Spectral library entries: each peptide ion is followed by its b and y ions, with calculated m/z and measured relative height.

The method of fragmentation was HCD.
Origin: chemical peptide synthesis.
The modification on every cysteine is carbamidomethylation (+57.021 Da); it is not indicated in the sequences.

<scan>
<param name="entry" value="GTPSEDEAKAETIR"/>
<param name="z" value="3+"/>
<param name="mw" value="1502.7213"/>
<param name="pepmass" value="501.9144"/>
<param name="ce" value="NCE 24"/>
<mz>673.333 159.076 624.807 394.735 581.291 589.330 459.256 516.770 518.293 389.251 359.216 175.119 717.425 295.169 788.462 917.505 1032.532 288.203 256.129 1161.575 1248.607 343.161 259.650</mz>
<ab>1000 175 162 70 56 42 28 22 16 13 11 9 8 6 6 3 3 3 2 2 1 1 1</ab>
<label>"y12 2+" "b2" "y11 2+" "y7 2+" "y10 2+" "y5" "y8 2+" "y9 2+" "y4" "y3" "y6 2+" "y1" "y6" "y5 2+" "y7" "y8" "y9" "y2" "b3" "y10" "y11" "b4" "y4 2+"</label>
</scan>

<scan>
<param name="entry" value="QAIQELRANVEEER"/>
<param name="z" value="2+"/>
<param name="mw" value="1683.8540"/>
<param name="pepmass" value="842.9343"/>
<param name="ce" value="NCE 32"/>
<mz>304.162 175.119 558.294 1381.707 846.395 1252.664 433.204 313.187 200.103 1510.750 775.358 562.247 839.473 910.510 686.844 622.815</mz>
<ab>1000 767 578 467 406 331 302 259 221 192 90 77 74 51 51 51</ab>
<label>"y2" "y1" "y9 2+" "b12" "y7" "b11" "y3" "b3" "b2" "b13" "y6" "y4" "b7" "b8" "y11 2+" "y10 2+"</label>
</scan>

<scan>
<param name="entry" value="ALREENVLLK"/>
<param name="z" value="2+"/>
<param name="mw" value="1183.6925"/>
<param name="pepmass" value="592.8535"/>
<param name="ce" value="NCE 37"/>
<mz>812.426 713.358 925.510 147.113 260.197 1038.594 599.315 357.182 406.717 373.281 341.230 185.128 470.272 844.477 472.349 586.392 300.161 463.259</mz>
<ab>1000 848 703 549 341 157 129 116 67 65 50 30 28 24 12 9 7 7</ab>
<label>"b7" "b6" "b8" "y1" "y2" "b9" "b5" "b6 2+" "b7 2+" "y3" "b3" "b2" "b4" "y7" "y4" "y5" "b5 2+" "b8 2+"</label>
</scan>

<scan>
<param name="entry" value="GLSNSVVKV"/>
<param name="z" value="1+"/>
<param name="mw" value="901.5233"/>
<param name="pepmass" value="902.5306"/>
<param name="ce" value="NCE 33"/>
<mz>246.181 459.220 345.250 558.288 171.113 258.145 531.350 657.357 444.318 372.188</mz>
<ab>1000 777 601 542 274 246 227 205 195 168</ab>
<label>"y2" "b5" "y3" "b6" "b2" "b3" "y5" "b7" "y4" "b4"</label>
</scan>